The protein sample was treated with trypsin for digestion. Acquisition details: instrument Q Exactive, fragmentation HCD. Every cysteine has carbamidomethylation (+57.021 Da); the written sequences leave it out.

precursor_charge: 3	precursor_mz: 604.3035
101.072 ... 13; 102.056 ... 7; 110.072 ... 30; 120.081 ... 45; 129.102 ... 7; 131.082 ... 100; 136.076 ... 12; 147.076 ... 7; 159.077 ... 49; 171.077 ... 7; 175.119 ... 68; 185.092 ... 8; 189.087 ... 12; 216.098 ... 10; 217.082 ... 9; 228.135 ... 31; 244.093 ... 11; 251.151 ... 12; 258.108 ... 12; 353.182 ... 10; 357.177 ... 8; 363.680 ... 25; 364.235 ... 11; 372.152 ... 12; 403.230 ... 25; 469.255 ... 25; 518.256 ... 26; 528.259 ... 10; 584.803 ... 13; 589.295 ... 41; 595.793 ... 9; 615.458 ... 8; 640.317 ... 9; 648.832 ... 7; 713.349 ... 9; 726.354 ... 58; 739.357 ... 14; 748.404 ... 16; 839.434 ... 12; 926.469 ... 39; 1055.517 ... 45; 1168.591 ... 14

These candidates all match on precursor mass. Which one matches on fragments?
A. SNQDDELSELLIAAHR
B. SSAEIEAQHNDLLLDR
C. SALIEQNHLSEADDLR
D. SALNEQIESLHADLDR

SALNEQIESLHADLDR, option D. Matched b and y fragment ions: 1 for A, 2 for B, 7 for C and 15 for D.

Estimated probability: 0.99
Assignments:
ion	m/z
imm(Q)	101.07
imm(E)	102.06
imm(H)	110.07
a2	131.08
b2	159.08
y1	175.12
int(ES-CO)	189.09
int(NE-CO)	216.10
int(ES)	217.08
int(LN)	228.14
int(NE)	244.09
int(LH)	251.15
int(EQ)	258.11
int(LNE)	357.18
y6²⁺	363.68
int(NEQ)	372.15
y3	403.23
y4	518.26
y9²⁺	528.26
y10²⁺	584.80
y5	589.30
y11-NH3²⁺	640.32
y11²⁺	648.83
y12²⁺	713.35
y6	726.35
b7-NH3	739.36
y7	839.43
y8	926.47
y9	1055.52
y10	1168.59